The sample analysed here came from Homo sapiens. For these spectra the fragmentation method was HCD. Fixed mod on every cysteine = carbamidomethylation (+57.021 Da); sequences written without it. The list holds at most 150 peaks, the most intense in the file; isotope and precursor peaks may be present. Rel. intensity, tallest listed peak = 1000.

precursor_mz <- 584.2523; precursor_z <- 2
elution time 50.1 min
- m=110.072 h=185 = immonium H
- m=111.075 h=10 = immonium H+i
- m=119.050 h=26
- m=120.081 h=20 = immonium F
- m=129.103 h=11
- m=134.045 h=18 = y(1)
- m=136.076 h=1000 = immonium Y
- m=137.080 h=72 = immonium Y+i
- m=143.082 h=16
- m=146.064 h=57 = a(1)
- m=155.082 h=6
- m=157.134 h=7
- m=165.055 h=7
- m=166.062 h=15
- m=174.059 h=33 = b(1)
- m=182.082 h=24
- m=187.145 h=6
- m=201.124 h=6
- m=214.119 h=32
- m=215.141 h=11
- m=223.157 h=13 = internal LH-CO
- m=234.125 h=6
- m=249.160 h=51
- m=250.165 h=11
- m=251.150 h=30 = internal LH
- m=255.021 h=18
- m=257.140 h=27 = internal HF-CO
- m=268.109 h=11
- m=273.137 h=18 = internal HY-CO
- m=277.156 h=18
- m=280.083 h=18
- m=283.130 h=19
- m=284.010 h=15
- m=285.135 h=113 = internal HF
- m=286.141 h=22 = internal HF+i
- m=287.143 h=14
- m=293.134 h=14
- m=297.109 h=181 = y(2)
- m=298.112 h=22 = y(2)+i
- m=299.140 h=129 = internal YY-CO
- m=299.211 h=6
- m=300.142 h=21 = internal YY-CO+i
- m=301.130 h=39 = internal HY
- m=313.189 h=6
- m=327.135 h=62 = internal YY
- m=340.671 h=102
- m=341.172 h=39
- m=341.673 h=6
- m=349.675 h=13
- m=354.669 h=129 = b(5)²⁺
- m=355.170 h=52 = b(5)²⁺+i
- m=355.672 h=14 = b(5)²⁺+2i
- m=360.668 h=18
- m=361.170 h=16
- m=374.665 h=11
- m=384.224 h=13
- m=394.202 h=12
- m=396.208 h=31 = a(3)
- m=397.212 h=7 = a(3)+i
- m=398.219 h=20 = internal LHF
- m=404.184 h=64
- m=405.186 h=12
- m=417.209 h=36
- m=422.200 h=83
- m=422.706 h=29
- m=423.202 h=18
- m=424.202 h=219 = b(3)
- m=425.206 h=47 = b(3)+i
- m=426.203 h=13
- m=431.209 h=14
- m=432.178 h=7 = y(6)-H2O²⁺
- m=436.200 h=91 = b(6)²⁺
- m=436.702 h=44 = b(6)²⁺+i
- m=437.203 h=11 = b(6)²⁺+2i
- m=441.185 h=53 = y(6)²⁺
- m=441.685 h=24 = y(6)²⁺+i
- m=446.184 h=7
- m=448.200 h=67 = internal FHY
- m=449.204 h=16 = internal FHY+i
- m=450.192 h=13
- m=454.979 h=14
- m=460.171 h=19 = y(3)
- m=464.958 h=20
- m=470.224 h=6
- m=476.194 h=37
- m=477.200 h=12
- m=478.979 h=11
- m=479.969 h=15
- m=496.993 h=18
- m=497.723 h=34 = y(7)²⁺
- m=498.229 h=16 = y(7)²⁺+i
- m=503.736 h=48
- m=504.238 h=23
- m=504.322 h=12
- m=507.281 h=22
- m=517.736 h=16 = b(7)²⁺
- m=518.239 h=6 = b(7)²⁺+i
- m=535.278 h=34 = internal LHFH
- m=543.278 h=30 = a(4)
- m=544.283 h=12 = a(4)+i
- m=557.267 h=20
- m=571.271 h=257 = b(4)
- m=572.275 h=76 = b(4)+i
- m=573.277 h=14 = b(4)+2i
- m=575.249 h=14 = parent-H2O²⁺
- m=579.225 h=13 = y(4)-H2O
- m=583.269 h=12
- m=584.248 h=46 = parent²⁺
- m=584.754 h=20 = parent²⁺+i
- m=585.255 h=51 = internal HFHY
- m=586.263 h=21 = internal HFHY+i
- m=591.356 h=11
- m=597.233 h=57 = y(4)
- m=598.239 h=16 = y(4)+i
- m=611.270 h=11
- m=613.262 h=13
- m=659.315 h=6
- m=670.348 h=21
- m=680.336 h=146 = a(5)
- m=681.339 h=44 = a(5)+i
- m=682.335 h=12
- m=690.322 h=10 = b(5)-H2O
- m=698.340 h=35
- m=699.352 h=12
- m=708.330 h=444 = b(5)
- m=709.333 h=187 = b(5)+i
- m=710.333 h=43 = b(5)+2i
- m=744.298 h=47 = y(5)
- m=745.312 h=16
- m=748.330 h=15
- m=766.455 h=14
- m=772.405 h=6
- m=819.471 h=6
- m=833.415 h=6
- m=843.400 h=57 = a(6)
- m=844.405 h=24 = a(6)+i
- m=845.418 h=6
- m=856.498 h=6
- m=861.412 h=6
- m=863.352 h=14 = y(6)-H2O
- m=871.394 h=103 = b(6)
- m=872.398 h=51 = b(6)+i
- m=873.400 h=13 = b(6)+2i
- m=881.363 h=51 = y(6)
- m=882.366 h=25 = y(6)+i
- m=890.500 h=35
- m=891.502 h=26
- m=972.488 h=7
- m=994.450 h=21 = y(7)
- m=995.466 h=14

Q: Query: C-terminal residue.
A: D, aspartate.

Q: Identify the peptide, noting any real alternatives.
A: {"[Acetyl]-MLHFHYYD": "confident, 99%"}

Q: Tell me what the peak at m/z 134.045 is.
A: The peak at m/z 134.045 is assigned to y(1), which represents the last residue (D), charge 1+.